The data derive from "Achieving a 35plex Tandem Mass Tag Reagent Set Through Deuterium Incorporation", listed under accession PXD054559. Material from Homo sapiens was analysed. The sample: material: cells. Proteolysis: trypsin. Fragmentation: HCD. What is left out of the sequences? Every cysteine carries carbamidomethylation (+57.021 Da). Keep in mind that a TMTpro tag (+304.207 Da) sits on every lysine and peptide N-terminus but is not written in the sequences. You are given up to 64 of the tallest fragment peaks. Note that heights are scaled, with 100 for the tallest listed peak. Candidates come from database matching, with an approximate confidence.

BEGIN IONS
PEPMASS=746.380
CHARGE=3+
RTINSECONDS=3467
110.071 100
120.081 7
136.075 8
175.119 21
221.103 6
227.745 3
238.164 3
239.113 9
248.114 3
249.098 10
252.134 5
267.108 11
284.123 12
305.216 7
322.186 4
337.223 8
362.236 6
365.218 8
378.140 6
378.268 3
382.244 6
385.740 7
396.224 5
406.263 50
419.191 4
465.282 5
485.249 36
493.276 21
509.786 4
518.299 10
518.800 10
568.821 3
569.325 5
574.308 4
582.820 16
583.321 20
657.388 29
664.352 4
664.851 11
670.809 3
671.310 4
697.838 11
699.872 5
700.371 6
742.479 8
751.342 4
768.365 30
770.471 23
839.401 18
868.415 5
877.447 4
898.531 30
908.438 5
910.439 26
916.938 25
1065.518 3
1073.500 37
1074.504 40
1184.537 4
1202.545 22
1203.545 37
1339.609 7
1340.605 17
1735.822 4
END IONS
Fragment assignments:
y1	175.119
y2	322.186
y3	485.249
y5	671.310
y6	768.365
y7	839.401
y8	910.439
y9	1073.500
y10	1202.545
y11	1339.609
b1	406.263
b4	657.388
b5	770.471
b6	898.531
b7 2+	518.299
b8 2+	582.820
b9 2+	664.352
b10 2+	699.872
y6-NH3	751.342
y10-H2O	1184.537
b7-NH3 2+	509.786
b8-NH3 2+	574.308
a1	378.268
a5	742.479
internal-HE-CO	239.113
internal-HE-H2O	249.098
internal-PPG	252.134
internal-HE	267.108
internal-PAD	284.123
internal-PPGL	365.218
internal-PGLQ	396.224
internal-PPGLQ	493.276
Imm-H	110.071
Imm-F	120.081
Imm-Y	136.075
cleaved tag	305.216
b7 2+ isotope	518.800
b8 2+ isotope	583.321
b10 2+ isotope	700.371
y9 isotope	1074.504
Peptide call: TPPGLQHEYAAPADYFR (confidence 0.99)
Modifications: only the fixed ones | Chemical formula: C97[13C]7H150N24[15N]2O29 | Cleavages seen: 13 of 16 | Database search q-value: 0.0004 | Taxon: Homo sapiens | Stretches of unproven order: P2-G4, A13-D14